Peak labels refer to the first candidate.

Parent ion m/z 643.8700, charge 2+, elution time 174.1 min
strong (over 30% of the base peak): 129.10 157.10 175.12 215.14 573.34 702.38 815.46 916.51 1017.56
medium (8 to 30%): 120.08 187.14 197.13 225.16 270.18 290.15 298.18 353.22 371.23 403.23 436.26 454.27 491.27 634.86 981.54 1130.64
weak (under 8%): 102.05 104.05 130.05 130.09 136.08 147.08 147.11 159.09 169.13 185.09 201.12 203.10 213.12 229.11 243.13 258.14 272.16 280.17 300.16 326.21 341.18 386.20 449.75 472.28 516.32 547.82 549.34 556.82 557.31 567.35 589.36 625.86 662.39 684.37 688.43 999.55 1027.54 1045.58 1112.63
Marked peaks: 702.38 y6, 1017.56 y9, 916.51 y8, 573.34 y5, 815.46 y7, 129.10 a2, 157.10 b2, 175.12 y1, 215.14 int. LT, 270.18 b3, 1130.64 y10, 187.14 int. LT-CO, 403.23 y3, 454.27 b5-H2O, 371.23 b4, 197.13 int. LT-H2O, 353.22 b4-H2O, 634.86 precursor-H2O^2+, 290.15 y2, 684.37 y6-H2O, 185.09 int. TT-H2O, 516.32 y4, 556.82 y10-H2O^2+, 203.10 int. TT, 243.13 int. IE, 567.35 b6-H2O, 300.16 int. IEG, 472.28 b5, 102.05 imm(E), 449.75 y8-H2O^2+, 999.55 y9-H2O, 557.31 y10-NH3^2+, 386.20 y3-NH3
Best candidate: GVLTTIEGIIDR
Confidence: very high
Mods: none
Formula: C56H99N15O19
Calculated mass: 1285.7242 Da
Backbone bonds with an ion: 10 of 11
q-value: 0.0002
Organism: Gallus gallus
Observed mass: 1285.725 Da
Residues the ladder does not order: G1-V2

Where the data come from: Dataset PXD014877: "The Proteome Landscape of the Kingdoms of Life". Automated in-StageTip (PreOmics iST) lysis, reduction and alkylation at 95 °C, trypsin/LysC digestion; eukaryotic peptides fractionated into 8 high-pH reversed-phase fractions; nanoLC on uPAC micropillar columns, label-free DDA on Q Exactive HF-X. The sample: organism: Gallus gallus; fraction: high-pH fraction 7. Digestion was done with trypsin. The fragments were produced by HCD.